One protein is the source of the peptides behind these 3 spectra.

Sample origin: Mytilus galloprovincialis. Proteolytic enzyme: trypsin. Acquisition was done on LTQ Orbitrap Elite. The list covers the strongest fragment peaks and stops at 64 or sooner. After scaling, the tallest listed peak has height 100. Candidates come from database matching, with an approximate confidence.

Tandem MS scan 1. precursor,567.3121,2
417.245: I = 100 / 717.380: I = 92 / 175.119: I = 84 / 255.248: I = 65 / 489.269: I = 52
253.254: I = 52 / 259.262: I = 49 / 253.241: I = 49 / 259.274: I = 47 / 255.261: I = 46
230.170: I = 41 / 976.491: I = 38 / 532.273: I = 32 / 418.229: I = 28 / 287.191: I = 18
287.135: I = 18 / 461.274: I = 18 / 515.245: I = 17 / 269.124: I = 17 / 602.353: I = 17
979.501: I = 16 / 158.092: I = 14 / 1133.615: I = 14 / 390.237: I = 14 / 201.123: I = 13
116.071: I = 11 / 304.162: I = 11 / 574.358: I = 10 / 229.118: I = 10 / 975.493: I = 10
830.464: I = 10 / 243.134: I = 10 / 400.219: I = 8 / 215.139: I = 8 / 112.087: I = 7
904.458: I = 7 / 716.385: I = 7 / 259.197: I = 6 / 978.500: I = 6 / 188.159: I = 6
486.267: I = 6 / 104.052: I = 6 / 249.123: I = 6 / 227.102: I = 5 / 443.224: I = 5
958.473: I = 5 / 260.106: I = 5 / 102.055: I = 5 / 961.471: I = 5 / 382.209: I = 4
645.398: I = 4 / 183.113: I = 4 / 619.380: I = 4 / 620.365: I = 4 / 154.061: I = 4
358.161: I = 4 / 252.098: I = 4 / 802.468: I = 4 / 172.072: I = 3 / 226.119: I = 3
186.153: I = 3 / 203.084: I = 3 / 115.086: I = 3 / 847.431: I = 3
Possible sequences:
1) (tmt)-GMALN(deam)LER (0.99)
Assignments:
* 175.119 = y1
* 304.162 = y2
* 417.245 = y3
* 532.273 = y4
* 847.431 = y7
* 287.191 = b1
* 418.229 = b2
* 489.269 = b3
* 602.353 = b4
* 717.380 = b5
* 830.464 = b6
* 158.092 = y1-17
* 287.135 = y2-17
* 515.245 = y4-17
* 400.219 = b2-18
* 259.197 = a1
* 390.237 = a2
* 461.274 = a3
* 574.358 = a4
* 802.468 = a6
* 1133.615 = p
* 201.123 = int(LN(deam)-28)
* 203.084 = int(MA)
* 215.139 = int(LE-28)
* 229.118 = int(LN(deam))
* 243.134 = int(LE)
* 358.161 = int(N(deam)LE)
* 102.055 = Imm-E
* 104.052 = Imm-M
* 112.087 = Imm-R-17
* 230.170 = cleaved tag

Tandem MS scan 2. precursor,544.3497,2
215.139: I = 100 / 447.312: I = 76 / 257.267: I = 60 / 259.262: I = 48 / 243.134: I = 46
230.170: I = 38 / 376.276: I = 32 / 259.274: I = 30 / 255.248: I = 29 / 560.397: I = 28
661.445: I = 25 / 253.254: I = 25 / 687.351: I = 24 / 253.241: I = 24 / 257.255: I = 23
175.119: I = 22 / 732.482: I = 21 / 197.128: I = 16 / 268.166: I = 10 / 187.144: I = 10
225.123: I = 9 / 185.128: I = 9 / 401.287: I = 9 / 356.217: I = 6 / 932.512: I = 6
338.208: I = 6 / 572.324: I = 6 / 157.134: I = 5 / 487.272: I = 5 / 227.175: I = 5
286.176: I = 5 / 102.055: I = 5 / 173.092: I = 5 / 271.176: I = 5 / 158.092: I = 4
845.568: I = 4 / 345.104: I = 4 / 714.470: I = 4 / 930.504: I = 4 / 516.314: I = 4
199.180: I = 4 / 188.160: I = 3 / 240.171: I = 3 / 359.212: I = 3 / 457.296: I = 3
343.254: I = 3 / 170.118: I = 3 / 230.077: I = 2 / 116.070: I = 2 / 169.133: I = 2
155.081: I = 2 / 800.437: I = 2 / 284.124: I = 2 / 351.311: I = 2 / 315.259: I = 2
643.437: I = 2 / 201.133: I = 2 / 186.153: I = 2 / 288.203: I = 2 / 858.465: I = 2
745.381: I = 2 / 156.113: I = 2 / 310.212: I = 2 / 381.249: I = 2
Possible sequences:
1) ELLATIAK(tmt) (0.99)
Assignments:
* 376.276 = y1
* 447.312 = y2
* 560.397 = y3
* 661.445 = y4
* 732.482 = y5
* 845.568 = y6
* 243.134 = b2
* 356.217 = b3
* 643.437 = y4-18
* 714.470 = y5-18
* 225.123 = b2-18
* 338.208 = b3-18
* 102.055 = a1
* 215.139 = a2
* 155.081 = int(AT-18)
* 157.134 = int(LA-28)
* 173.092 = int(AT)
* 185.128 = int(LA)
* 199.180 = int(LL-28)
* 227.175 = int(LL)
* 268.166 = int(LAT-18)
* 286.176 = int(LAT)
* 230.170 = cleaved tag

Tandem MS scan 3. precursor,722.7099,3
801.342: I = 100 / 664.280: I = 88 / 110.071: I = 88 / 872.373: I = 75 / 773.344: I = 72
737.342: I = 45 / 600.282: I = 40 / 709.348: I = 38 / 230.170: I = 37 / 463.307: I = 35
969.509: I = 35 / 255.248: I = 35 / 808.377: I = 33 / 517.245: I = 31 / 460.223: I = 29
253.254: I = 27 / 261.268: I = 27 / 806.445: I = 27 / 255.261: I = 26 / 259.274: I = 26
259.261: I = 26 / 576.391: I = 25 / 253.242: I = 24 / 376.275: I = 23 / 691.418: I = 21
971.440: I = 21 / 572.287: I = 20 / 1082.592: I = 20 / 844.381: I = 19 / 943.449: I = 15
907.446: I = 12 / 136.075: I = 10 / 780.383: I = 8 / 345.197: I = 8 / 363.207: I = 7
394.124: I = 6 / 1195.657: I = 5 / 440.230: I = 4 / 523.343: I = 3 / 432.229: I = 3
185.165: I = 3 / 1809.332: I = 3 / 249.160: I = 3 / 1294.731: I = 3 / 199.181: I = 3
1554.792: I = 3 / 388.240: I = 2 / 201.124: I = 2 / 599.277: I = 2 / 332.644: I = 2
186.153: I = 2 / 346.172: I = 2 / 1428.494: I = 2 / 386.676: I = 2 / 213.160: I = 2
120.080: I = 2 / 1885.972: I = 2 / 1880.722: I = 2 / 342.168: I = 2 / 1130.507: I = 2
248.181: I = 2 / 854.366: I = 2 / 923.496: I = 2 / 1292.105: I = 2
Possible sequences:
1) (tmt)-DN(deam)GM(ox)HAVIIYDDLSK(tmt) (0.99)
Assignments:
* 376.275 = y1
* 463.307 = y2
* 576.391 = y3
* 691.418 = y4
* 806.445 = y5
* 969.509 = y6
* 1082.592 = y7
* 345.197 = b1
* 460.223 = b2
* 517.245 = b3
* 664.280 = b4
* 801.342 = b5
* 872.373 = b6
* 971.440 = b7
* 600.282 = b4-64
* 737.342 = b5-64
* 808.377 = b6-64
* 854.366 = b6-18
* 907.446 = b7-64
* 432.229 = a2
* 773.344 = a5
* 844.381 = a6
* 943.449 = a7
* 185.165 = int(VI-28)
* 201.124 = int(LS)
* 213.160 = int(VI)
* 394.124 = int(YDD)
* 110.071 = Imm-H
* 136.075 = Imm-Y
* 230.170 = cleaved tag

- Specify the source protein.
  ATP synthase subunit alpha (MGAL_10B056553, A0A8B6CRC1).

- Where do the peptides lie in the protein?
  GMALNLER (102-109), DNGMHAVIIYDDLSK (300-314), ELLATIAK (519-526).

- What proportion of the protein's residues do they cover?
  6% of the protein: 31 of 551 residues.